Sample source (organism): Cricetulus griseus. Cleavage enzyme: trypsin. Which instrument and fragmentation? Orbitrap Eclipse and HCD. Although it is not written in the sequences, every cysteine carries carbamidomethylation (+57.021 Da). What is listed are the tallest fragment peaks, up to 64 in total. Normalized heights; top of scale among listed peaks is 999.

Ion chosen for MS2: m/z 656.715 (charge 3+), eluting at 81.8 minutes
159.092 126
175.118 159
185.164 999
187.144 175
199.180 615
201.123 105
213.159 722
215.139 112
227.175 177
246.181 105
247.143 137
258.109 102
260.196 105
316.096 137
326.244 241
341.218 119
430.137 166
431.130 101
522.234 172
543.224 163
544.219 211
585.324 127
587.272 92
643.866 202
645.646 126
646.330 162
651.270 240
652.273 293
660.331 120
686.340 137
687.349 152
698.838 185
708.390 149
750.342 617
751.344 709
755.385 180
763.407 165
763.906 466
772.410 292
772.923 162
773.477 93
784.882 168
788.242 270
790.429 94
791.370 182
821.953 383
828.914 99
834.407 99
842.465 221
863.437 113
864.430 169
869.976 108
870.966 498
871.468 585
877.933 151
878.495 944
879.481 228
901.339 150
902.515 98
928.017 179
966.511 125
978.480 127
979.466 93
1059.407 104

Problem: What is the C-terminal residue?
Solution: Lysine, K.

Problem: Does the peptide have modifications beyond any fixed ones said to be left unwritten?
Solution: No modification to report.

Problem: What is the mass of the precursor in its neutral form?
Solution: Using (m/z − 1.00728) × 3, the mass is 1967.123 Da.

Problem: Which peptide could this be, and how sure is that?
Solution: LVLVQEAGKQEELVTAIK
Confidence: very strong, 99%
Alternative assignments: none

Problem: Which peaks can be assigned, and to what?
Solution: a2 at 185.164, y16^2 at 878.495, b2 at 213.159, y14-17^2 at 763.906, y15^2 at 821.953, y14^2 at 772.410, b3 at 326.244, y12^2 at 643.866, y17^2 at 928.017, y14-18^2 at 763.407, y13^2 at 708.390, int LVQ at 341.218, y16-17^2 at 869.976, y2 at 260.196, int EAG at 258.109, y8 at 902.515, y7 at 773.477

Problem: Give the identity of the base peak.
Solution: It is a2 at m/z 185.164: the first 2 residues (LV), charge 1+, minus CO.

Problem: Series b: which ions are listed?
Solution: b2 and b3.